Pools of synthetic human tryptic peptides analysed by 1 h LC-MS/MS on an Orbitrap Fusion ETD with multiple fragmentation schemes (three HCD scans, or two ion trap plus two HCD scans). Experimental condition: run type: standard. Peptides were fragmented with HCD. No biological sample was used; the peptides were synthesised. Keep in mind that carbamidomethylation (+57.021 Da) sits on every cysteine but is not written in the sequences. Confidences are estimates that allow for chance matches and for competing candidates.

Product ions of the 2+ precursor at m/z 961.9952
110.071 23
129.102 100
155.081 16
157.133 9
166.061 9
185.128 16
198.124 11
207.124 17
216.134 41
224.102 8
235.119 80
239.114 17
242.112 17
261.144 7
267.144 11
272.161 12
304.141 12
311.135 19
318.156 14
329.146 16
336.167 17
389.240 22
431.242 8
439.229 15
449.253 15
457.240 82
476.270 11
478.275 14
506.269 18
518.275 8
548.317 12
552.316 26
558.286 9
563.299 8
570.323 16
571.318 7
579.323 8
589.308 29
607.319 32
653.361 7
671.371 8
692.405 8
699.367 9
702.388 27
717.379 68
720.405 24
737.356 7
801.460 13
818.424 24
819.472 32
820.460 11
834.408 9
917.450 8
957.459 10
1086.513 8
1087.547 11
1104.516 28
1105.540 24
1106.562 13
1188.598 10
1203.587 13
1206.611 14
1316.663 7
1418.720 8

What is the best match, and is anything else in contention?
LASPHTLVGGGDTPGSSKLE
Confidence: 0.99

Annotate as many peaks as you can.
110.071  immonium H
157.133  a2+
185.128  b2+
224.102  int. PGS-H2O
242.112  int. PGS
261.144  y2+
272.161  b3+
318.156  int. PHT-H2O
329.146  int. PGSS
336.167  int. PHT
389.240  y3+
449.253  int. PHTL
457.240  int. PGSSK
476.270  y4+
478.275  a5+
506.269  b5+
548.317  int. PHTLV
563.299  y5+
570.323  int. PGSSKL
579.323  a6+
589.308  b6-H2O+
607.319  b6+
692.405  a7+
699.367  y7-H2O+
702.388  b7-H2O+
717.379  y7+
720.405  b7+
801.460  b8-H2O+
818.424  y8+
819.472  b8+
1086.513  y12-H2O+
1087.547  b12-H2O+
1104.516  y12+
1188.598  b13-H2O+
1203.587  y13+
1206.611  b13+
1316.663  y14+

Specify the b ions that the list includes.
b2, b3, b5, b6, b7, b8 and b13.

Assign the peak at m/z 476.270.
The ion at m/z 476.270 is y4+, corresponding to the last 4 residues (SKLE), charge 1+.

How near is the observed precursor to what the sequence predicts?
Using the theoretical m/z of 961.9945, one obtains an error of +0.7 ppm.

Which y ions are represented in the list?
y2, y3, y4, y5, y7, y8, y12, y13 and y14.